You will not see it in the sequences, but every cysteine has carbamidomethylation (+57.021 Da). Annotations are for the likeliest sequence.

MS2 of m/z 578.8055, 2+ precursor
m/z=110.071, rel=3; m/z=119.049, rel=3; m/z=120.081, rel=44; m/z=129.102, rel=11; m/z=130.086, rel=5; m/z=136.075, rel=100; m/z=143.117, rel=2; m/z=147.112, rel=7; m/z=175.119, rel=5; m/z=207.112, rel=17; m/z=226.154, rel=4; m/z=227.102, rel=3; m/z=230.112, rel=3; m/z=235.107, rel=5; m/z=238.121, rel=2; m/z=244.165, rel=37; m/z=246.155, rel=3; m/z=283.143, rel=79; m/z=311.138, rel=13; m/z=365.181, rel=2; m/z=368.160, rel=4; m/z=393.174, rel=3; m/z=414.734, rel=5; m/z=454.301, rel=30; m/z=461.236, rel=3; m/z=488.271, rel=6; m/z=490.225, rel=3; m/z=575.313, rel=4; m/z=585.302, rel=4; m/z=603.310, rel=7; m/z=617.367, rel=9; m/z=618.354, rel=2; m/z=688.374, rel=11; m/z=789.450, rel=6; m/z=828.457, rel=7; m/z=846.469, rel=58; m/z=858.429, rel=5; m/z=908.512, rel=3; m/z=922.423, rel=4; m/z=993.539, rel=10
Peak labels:
ion	m/z
Imm-F	120.081
y1-H2O+	129.102
y1-NH3+	130.086
Imm-Y	136.075
y1+	147.112
int AY-CO	207.112
y2-H2O+	226.154
int GTA	230.112
int AY	235.107
y2+	244.165
a2+	283.143
b2+	311.138
b3+	368.160
int GTAY	393.174
y8-H2O++	414.734
y4+	454.301
y9-H2O++	488.271
y5+	617.367
y7+	789.450
y8-H2O+	828.457
y8+	846.469
y9+	993.539
Candidate peptides: {"YFGTAYPLPK": "confident, 99%"}
Modifications: none | Formula: C58H81N11O14 | Monoisotopic mass: 1155.5964 Da | Mass error: +0.0 ppm | Intensity explained: 87% | Backbone bonds with an ion: 7 of 9 | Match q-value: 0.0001 | Protein: Aminopeptidase (AXG93_1193s1200, A0A176WNE6) | Position in protein: 294-303 | Protein's organism: Marchantia polymorpha | Precursor neutral mass: 1155.596 Da | Order taken from the database: T4-A5, P7-L8

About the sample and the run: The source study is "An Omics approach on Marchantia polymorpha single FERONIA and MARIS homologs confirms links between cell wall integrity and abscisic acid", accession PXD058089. The sample under study is from Marchantia polymorpha. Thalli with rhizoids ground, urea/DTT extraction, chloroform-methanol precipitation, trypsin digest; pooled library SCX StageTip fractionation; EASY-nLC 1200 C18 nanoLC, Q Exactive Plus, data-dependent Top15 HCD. Recorded for this sample: run type: fraction series; material: thallus with rhizoids; pooled conditions: Tak-1, Tak-2, Mpfer-1, Mpmri-1; extract: strong cation exchange fractionation; fraction: SCX fraction 8. The protease used was trypsin. Instrument used: Q Exactive Plus. Fragmentation used: HCD.